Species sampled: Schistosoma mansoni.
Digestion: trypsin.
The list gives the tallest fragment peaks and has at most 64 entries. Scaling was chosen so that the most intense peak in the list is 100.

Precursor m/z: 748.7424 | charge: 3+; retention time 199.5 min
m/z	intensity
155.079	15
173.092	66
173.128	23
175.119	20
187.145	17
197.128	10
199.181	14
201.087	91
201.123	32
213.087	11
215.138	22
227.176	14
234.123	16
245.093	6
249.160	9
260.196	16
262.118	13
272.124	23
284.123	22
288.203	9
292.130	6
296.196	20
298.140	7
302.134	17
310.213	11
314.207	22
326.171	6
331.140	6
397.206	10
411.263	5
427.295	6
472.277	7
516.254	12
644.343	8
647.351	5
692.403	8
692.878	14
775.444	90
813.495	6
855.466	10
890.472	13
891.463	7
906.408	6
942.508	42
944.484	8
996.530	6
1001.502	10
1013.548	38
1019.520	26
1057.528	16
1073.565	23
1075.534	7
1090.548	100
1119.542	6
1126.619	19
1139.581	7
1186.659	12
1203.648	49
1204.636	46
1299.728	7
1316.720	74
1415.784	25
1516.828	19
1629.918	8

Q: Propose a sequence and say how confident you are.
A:
1. AEAETILTVLLAEDFRPDLK: secure, 99%

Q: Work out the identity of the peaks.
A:
| m/z | ion |
|---|---|
| 173.092 | a(2) |
| 173.128 | int TV-CO |
| 187.145 | int TI-CO |
| 197.128 | int TI-H2O |
| 199.181 | int IL-CO |
| 201.087 | b(2) |
| 201.123 | int TV |
| 213.087 | int PD |
| 215.138 | int TI |
| 227.176 | int IL |
| 260.196 | y(2) |
| 272.124 | b(3) |
| 284.123 | int AET-H2O |
| 296.196 | int LTV-H2O |
| 302.134 | int AET |
| 314.207 | int LTV |
| 326.171 | int PDL |
| 472.277 | y(4) |
| 516.254 | int DFRP |
| 775.444 | y(6) |
| 890.472 | y(7) |
| 1001.502 | y(8)-H2O |
| 1019.520 | y(8) |
| 1090.548 | y(9) |
| 1316.720 | y(11) |
| 1415.784 | y(12) |
| 1516.828 | y(13) |
| 1629.918 | y(14) |

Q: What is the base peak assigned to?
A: The peak at m/z 1090.548 is assigned to y(9), which represents the last 9 residues (AEDFRPDLK), charge 1+.

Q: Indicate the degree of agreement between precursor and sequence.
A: The error is +0.2 ppm relative to the theoretical m/z of 748.7422.

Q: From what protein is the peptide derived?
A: Putative titin (G4V6G9), residues 653 to 672.